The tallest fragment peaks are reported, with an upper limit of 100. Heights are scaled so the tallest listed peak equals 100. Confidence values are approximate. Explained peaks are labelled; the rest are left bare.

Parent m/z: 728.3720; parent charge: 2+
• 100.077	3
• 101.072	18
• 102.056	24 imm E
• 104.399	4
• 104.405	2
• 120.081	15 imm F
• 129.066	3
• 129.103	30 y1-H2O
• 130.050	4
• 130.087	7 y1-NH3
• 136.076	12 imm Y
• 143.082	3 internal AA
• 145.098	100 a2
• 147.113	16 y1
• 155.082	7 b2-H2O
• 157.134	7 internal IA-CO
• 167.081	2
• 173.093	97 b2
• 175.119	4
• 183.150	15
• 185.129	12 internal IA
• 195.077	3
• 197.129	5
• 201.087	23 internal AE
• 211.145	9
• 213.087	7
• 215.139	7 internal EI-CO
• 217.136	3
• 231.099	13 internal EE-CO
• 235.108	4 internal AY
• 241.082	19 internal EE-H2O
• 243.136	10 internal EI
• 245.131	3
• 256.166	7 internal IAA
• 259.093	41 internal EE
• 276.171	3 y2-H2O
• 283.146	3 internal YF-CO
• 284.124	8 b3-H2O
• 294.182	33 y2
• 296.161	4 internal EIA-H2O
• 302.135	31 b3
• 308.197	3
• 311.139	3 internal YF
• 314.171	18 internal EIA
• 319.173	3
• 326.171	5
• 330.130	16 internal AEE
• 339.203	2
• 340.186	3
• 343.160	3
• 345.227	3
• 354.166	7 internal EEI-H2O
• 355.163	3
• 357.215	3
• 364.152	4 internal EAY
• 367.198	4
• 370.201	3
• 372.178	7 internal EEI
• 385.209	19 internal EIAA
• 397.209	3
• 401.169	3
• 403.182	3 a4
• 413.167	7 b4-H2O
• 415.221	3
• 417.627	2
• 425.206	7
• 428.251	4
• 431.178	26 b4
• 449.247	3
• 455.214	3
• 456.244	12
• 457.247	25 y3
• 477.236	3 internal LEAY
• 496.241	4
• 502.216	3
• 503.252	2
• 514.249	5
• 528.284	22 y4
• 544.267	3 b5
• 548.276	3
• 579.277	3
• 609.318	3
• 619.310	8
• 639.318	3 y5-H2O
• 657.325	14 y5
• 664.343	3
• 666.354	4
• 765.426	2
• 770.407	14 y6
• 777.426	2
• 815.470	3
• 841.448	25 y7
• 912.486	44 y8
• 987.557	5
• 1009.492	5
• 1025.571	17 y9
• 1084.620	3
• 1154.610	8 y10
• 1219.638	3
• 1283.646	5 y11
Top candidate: TAEEIAALEAYFK [99%]
PTMs: none
Precursor error: +0.1 ppm
Share of listed intensity explained: 79%
Backbone bonds with an ion: 11 of 12
Protein: Aconitate hydratase (acnA_2, A0ABR4RDX1)
Species: Bordetella bronchiseptica
Observed mass: 1454.729 Da
Residues the ladder does not order: T1-A2

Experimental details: Sample: Bordetella bronchiseptica. Conditions of this sample: material: cells; medium: Stainer-Scholte medium. Proteins were digested with trypsin. Mass spectrometer used: Q Exactive.